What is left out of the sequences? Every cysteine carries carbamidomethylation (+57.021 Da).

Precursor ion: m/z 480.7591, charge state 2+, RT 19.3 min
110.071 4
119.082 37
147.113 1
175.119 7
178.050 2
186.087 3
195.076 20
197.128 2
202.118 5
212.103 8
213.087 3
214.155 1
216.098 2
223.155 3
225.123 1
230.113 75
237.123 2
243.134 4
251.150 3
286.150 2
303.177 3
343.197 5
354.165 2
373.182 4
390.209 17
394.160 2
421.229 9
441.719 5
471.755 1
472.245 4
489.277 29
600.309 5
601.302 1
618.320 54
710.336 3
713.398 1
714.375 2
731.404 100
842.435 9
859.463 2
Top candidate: TQIEVSQR
Conf.: almost certain
Runners-up: nothing close
Elemental formula: C39H69N13O15; Monoisotopic mass: 959.5036 Da; Precursor mass error: +0.0 ppm; Share of listed intensity explained: 79%; Backbone bonds with an ion: 7 of 7; Protein: Oxysterol-binding protein (A0A0F7SVL9); Location: 328-335; Precursor neutral mass: 959.504 Da; Stretches of unproven order: none
Fragment annotation: 731.404 y6+ | 230.113 b2+ | 618.320 y5+ | 489.277 y4+ | 390.209 y3+ | 842.435 y7-NH3+ | 421.229 y7-H2O++ | 212.103 b2-H2O+ | 175.119 y1+ | 343.197 b3+ | 600.309 y5-H2O+ | 202.118 a2+ | 373.182 y3-NH3+ | 243.134 int IE | 303.177 y2+ | 213.087 b2-NH3+ | 714.375 y6-NH3+ | 286.150 y2-NH3+ | 859.463 y7+ | 216.098 int SQ | 713.398 y6-H2O+ | 471.755 parent-H2O++ | 225.123 int IE-H2O

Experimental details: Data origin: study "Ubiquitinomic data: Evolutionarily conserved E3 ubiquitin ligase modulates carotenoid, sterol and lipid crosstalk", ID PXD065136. This sample is of Phaffia rhodozyma origin. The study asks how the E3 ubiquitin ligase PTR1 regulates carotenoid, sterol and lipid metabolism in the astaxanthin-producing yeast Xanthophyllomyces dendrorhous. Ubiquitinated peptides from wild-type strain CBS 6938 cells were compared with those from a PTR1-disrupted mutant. Recorded for this sample: strain: CBS 6938; material: cells; time: 12 h culture; extract: K-ε-GG ubiquitin remnant peptide enrichment. The proteins were cleaved with trypsin. Fragmentation was carried out by HCD, with Q Exactive HF-X as the instrument.